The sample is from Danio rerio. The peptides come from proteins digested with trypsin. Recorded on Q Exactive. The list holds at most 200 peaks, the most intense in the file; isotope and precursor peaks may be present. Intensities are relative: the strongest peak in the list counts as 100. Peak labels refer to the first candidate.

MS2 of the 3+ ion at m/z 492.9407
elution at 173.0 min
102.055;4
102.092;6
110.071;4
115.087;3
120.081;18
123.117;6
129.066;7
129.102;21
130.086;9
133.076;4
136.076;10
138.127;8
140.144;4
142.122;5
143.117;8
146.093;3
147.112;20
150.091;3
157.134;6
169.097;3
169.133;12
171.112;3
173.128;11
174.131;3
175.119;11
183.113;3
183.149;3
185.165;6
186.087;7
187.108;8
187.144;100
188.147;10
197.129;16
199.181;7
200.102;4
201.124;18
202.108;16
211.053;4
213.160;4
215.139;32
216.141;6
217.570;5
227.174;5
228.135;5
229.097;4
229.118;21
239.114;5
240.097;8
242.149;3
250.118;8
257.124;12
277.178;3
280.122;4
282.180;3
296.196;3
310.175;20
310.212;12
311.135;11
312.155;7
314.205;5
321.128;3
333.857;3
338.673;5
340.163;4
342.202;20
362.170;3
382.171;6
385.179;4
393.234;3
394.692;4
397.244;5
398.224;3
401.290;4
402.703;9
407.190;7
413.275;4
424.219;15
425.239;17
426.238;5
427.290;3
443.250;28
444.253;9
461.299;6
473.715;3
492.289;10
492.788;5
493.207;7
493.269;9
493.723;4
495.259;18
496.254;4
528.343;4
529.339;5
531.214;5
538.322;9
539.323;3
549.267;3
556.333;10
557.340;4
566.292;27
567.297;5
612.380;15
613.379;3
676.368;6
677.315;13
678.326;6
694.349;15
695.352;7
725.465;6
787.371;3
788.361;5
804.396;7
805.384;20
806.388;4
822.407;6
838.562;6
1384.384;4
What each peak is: 129.102 is y1-H2O, 130.086 is y1-NH3, 136.076 is imm Y, 147.112 is y1, 185.165 is internal LV-CO, 186.087 is internal AN, 187.144 is a2, 188.147 is a2 isotope, 197.129 is b2-H2O, 199.181 is internal IL-CO, 200.102 is internal QA, 201.124 is internal LD-CO, 213.160 is internal LV, 215.139 is b2, 216.141 is b2 isotope, 227.174 is internal IL, 228.135 is internal VQ, 229.118 is internal LD, 257.124 is internal QQ, 310.175 is y2, 310.212 is b3-H2O, 342.202 is internal ILD, 385.179 is internal QAAN, 407.190 is y3-NH3, 424.219 is y3, 425.239 is b4-H2O, 426.238 is b4-H2O isotope, 443.250 is b4, 444.253 is b4 isotope, 495.259 is y4, 538.322 is b5-H2O, 539.323 is b5-H2O isotope, 549.267 is y5-NH3, 556.333 is b5, 557.340 is b5 isotope, 566.292 is y5, 567.297 is y5 isotope, 694.349 is y6, 695.352 is y6 isotope, 805.384 is y7-NH3, 806.388 is y7-NH3 isotope, 822.407 is y7
ID: TILDLVQQAANYK [0.99]
Modified residues: none
Formula: C66H109N17O21
Calculated mass: 1475.7984 Da
Mass error: +1.3 ppm
Matched intensity: 58%
Backbone bonds with an ion: 10 of 12
Protein: NHP2-like protein 1 (snu13a, Q7ZU93)
Protein's organism: Danio rerio
Order not shown by the fragments: T1-I2, L3-D4